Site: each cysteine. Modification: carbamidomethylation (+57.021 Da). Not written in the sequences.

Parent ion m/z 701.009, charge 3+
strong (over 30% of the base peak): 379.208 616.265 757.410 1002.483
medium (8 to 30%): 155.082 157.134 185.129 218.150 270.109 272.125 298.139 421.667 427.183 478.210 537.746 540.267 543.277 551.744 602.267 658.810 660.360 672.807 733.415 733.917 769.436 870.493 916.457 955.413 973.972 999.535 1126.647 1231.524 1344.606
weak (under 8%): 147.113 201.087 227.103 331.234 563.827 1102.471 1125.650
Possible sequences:
1) PGDGEDRDLFELPAEELAK (99%)
Chemical formula: C91H141N23O34
Calculated monoisotopic mass: 2100.0011 Da
Matched intensity: 80%
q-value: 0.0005
Peptide ends: one end was not made by the enzyme
Residues whose order the peaks leave open: G4-D8, A14-E16
Matched peaks: 147.113 y1, 155.082 b2, 157.134 int. LA-CO, 185.129 int. LA, 201.087 int. AE, 218.150 y2, 270.109 b3, 298.139 int. PAE, 331.234 y3, 379.208 y7(2+), 421.667 b8(2+), 427.183 int. PAEE, 478.210 b9(2+), 540.267 int. PAEEL, 551.744 b10(2+), 616.265 b11(2+), 660.360 y6, 672.807 b12(2+), 757.410 y7, 870.493 y8, 916.457 y16(2+), 955.413 b9, 973.972 y17(2+), 999.535 y9, 1002.483 y18(2+), 1102.471 b10, 1231.524 b11, 1344.606 b12

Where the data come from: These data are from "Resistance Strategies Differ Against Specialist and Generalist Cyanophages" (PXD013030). Proteins were proteolysed with trypsin. MS2 spectra: HCD, acquired on Q Exactive.